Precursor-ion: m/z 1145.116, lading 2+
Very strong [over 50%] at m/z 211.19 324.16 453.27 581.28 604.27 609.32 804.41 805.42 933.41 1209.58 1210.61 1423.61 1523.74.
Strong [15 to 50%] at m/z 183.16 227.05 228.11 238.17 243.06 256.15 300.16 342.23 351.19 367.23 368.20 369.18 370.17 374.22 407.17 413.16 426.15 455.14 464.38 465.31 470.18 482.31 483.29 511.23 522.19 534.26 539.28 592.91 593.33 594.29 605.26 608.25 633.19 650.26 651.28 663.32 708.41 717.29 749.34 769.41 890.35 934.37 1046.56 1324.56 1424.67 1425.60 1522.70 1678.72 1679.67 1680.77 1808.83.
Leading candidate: SAPLLEGVVVDYIESLTEGGLK 0.99
Elemental formula: C103H169N23O35; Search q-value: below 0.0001; Protein match: HesB (hesB, Q9KJL2); Protein positions: 66-87; Taxon: Trichodesmium erythraeum; Precursor neutral mass: 2288.217 Da; Stretches of unproven order: S1-P3, G7-V8, T17-E18, G19-K22
Peak annotations: [(374.22, "y4"), (604.27, "y6"), (717.29, "y7"), (804.41, "y8"), (933.41, "y9"), (1046.56, "y10"), (1209.58, "y11"), (1324.56, "y12"), (663.32, "y12^2"), (1423.61, "y13"), (1522.70, "y14"), (1678.72, "y16"), (256.15, "b3"), (369.18, "b4"), (482.31, "b5"), (243.06, "y2-NH3"), (300.16, "y3-NH3"), (238.17, "b3-H2O"), (351.19, "b4-H2O"), (464.38, "b5-H2O"), (593.33, "b6-H2O"), (650.26, "b7-H2O"), (749.34, "b8-H2O"), (651.28, "b7-H2O+i"), (805.42, "y8+i"), (934.37, "y9+i"), (1424.67, "y13+i"), (1523.74, "y14+i")]

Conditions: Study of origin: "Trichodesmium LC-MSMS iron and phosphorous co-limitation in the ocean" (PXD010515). Sample source (organism): Trichodesmium erythraeum IMS101. Conditions of this sample: strain: IMS101. Digested with trypsin. Data were collected on Orbitrap Fusion. MS2 resolution: low (0.5 m/z tolerance).